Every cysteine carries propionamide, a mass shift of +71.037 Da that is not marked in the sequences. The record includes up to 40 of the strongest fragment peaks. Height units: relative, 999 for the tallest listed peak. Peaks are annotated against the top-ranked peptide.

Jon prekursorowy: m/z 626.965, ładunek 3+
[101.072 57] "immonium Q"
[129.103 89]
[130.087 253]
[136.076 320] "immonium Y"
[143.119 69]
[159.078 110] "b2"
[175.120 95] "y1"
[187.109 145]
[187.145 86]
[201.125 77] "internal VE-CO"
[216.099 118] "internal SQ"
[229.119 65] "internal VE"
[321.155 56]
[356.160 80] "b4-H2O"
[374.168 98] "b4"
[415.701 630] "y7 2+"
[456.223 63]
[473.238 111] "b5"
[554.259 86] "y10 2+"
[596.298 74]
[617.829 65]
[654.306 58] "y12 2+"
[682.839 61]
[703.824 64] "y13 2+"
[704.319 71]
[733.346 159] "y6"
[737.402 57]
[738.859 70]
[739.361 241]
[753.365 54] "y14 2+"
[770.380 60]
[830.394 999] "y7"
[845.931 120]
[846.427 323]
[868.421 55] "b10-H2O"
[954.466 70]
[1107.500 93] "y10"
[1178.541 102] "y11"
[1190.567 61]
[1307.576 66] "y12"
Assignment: TGSQVVEAGGYPGNYHSR
How sure: very high
Molecular formula: C80H119N25O28
Share of listed intensity explained: 63%
Bond coverage: 9 of 17
Precursor neutral mass: 1877.873 Da

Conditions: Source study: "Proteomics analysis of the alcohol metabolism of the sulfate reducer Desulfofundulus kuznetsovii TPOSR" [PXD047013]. Species: Desulfofundulus sp. TPOSR. Sample details: strain: TPOSR (DSM 110707); genome: GCF_011393055.1; material: cells; treatment: lactate (20 mM) as electron donor; time: mid-exponential phase. Proteins were cut into peptides with trypsin. The mass spectrometer used was Orbitrap Exploris 480, with HCD as the fragmentation method.